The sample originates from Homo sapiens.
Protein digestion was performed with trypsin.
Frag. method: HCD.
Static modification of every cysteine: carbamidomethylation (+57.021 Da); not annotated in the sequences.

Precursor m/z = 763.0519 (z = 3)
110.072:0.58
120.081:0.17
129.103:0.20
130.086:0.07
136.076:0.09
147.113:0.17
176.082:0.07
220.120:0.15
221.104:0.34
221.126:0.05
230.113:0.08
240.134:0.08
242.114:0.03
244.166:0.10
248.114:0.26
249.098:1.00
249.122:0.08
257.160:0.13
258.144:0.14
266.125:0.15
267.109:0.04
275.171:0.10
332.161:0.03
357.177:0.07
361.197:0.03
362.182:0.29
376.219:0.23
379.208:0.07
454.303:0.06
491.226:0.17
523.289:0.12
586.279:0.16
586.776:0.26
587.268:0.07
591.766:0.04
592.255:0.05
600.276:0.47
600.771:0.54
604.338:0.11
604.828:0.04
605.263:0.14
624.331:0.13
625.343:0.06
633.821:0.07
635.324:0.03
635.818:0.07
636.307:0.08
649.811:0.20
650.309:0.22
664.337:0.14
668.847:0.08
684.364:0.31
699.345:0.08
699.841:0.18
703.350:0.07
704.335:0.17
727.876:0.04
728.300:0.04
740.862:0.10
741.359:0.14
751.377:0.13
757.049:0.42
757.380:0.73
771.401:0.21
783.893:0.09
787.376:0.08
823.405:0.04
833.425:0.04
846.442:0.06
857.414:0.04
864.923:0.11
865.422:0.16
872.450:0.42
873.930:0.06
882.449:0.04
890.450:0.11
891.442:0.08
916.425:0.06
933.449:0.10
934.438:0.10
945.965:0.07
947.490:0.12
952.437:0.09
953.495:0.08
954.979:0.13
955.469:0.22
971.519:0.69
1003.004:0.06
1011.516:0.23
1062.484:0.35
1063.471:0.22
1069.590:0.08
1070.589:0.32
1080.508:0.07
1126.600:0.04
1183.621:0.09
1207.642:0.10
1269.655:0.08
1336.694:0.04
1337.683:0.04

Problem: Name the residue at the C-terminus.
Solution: Residue: lysine (K).

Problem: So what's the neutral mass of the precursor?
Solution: From (m/z − 1.00728) × 3 we get 2286.134 Da.

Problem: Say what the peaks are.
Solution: 147.113: y1 +K | 275.171: y2 +Q | 376.219: y3 +T | 523.289: y4 +F | 624.331: y5 +T | 771.401: y6 +F | 872.450: y7 +T | 971.519: y8 +V | 1070.589: y9 +V | 1207.642: y10 +H | 1336.694: y11 +E | 668.847: y11²⁺ | 783.893: y13²⁺ +TE | 833.425: y14²⁺ +V | 890.450: y15²⁺ +N | 954.979: y16²⁺ +E | 1011.516: y17²⁺ +L | 266.125: b2 +QH | 379.208: b3 +L | 1080.508: b9 | 129.103: y1-H2O | 130.086: y1-NH3 | 257.160: y2-H2O | 258.144: y2-NH3 | 953.495: y8-H2O | 945.965: y16-H2O²⁺ | 1003.004: y17-NH3²⁺ | 248.114: b2-H2O | 249.098: b2-NH3 | 361.197: b3-H2O | 362.182: b3-NH3 | 491.226: b4-NH3 | 605.263: b5-NH3 | 703.350: b6-H2O | 704.335: b6-NH3 | 933.449: b8-H2O | 934.438: b8-NH3 | 1062.484: b9-H2O | 1063.471: b9-NH3 | 600.276: b10-H2O²⁺ | 600.771: b10-NH3²⁺ | 649.811: b11-H2O²⁺ | 650.309: b11-NH3²⁺ | 699.345: b12-H2O²⁺ | 699.841: b12-NH3²⁺ | 823.405: b14-H2O²⁺ | 873.930: b15-H2O²⁺ | 757.049: p-H2O³⁺ | 757.380: p-NH3³⁺ | 230.113: int(TQ) | 249.122: int(TF) | 267.109: int(EH) | 357.177: int(LEN) | 110.072: immonium H | 120.081: immonium F

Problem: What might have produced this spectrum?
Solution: QHLENVTEEHVVTFTFTQK (99%)

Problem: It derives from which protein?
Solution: E3 ubiquitin-protein ligase UBR2 (UBR2, Q8IWV8), residues 937 to 955.

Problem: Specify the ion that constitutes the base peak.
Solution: It is b2-NH3 at m/z 249.098: the first 2 residues (QH), charge 1+ after loss of ammonia.

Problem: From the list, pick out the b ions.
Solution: b2, b3 and b9.